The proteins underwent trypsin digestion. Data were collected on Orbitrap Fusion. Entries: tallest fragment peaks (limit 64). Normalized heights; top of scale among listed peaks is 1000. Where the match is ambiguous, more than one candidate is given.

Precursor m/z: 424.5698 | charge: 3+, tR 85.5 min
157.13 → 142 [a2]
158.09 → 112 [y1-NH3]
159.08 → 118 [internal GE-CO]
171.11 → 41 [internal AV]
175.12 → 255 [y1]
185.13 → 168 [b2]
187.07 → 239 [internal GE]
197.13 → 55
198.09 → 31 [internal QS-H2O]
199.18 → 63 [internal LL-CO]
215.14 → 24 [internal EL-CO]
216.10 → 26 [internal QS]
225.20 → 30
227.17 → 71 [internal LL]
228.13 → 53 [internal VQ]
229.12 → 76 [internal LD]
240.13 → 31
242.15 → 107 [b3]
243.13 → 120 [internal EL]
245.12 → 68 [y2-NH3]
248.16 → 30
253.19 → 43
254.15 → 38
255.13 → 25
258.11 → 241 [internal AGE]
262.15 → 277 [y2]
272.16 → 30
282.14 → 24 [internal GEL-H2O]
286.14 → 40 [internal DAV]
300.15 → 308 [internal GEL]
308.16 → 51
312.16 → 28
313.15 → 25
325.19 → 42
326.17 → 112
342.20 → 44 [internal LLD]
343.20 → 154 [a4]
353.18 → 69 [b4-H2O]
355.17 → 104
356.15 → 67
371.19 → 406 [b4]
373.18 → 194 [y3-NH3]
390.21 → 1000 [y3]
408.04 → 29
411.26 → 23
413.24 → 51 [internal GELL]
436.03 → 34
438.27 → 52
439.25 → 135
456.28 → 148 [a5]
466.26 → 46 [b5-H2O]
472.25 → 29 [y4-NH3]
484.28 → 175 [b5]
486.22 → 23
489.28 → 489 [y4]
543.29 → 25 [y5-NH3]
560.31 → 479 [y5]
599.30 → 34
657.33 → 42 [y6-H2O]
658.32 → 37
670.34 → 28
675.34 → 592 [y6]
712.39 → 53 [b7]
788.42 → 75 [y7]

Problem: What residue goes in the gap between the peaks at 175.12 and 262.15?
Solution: Measured gap 87.03 versus residue mass 87.03: a match to serine (S).

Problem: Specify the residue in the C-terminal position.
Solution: R = arginine.

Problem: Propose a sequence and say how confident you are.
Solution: {"LAGELLDAVQSR": 0.99}

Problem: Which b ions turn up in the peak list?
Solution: b2, b3, b4, b5 and b7.

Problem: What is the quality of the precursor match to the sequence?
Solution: Calc. m/z 424.5700, error -0.4 ppm.

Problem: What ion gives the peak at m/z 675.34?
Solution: That's y6 at m/z 675.34, in other words the last 6 residues (DAVQSR), charge 1+.